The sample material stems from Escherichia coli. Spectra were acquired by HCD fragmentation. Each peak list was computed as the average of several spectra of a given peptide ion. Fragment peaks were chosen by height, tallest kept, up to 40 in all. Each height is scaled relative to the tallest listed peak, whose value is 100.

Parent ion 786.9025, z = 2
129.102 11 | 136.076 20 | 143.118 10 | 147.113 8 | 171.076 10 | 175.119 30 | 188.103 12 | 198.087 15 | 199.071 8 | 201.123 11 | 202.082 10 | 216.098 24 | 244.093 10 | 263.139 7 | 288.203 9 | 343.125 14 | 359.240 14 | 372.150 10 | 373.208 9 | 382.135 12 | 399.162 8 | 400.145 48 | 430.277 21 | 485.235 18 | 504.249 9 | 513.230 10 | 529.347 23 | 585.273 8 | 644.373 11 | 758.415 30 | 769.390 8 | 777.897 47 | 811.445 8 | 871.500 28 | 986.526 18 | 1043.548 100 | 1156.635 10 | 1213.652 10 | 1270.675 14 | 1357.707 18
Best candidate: QSSGGIGDINDVAALR - 0.99
Modifications: none | Chemical formula: C64H109N21O25 | Calculated mass: 1571.7903 Da | Bonds covered: 14 of 15 | Order not fixed by the main ion series: Q1-S2
Peaks accounted for: y1 (175.119); a2 (188.103); b2-H2O (198.087); b2-NH3 (199.071); internal-SGG (202.082); b2 (216.098); y2 (288.203); b4-NH3 (343.125); y3 (359.240); b5-H2O (399.162); b5-NH3 (400.145); y4 (430.277); b6-NH3 (513.230); y5 (529.347); y6 (644.373); y7 (758.415); parent-H2O++ (777.897); y8 (871.500); y9 (986.526); y10 (1043.548); y11 (1156.635); y12 (1213.652); y13 (1270.675); y14 (1357.707)